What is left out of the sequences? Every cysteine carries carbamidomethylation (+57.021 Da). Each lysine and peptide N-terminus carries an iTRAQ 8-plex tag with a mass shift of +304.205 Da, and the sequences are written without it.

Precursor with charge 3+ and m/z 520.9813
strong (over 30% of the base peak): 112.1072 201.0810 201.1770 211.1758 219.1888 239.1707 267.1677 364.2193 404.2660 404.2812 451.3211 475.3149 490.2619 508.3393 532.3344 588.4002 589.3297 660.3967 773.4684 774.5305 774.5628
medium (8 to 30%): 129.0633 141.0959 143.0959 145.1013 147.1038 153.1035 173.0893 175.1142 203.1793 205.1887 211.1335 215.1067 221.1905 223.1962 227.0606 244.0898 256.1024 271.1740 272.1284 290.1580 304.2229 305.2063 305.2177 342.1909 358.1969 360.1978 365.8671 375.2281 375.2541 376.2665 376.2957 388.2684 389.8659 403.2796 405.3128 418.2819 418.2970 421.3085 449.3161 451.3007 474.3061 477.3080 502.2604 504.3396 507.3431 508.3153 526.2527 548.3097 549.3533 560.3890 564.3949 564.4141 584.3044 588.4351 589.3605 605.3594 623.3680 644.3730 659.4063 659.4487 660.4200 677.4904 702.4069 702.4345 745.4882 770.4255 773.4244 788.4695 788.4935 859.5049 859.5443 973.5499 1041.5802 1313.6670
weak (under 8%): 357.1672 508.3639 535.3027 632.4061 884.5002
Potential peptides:
1. IGIAEALVDSLR 99%
PTMs: only the fixed ones
Error: +2.0 ppm
Backbone bonds with an ion: 9 of 11
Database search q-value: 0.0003
Observed mass: 1559.922 Da
Residues whose order the peaks leave open: S10-R12
Fragment matches: 271.1740 -> y2-NH3 | 375.2281 -> y3 | 418.2970 -> b1 | 475.3149 -> b2 | 490.2619 -> y4 | 535.3027 -> y10-NH3^2+ | 588.4002 -> b3 | 589.3297 -> y5 | 659.4487 -> b4 | 702.4069 -> y6 | 788.4935 -> b5 | 859.5049 -> b6 | 884.5002 -> y8-H2O | 973.5499 -> y9

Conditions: The sample was taken from Arachis hypogaea. Experimental condition: run type: fraction series; material: shell; extract: high-pH reversed-phase peptide fraction; itraq channels: mixed treatment conditions. Proteins were cut into peptides with trypsin. Source instrument: TripleTOF 5600.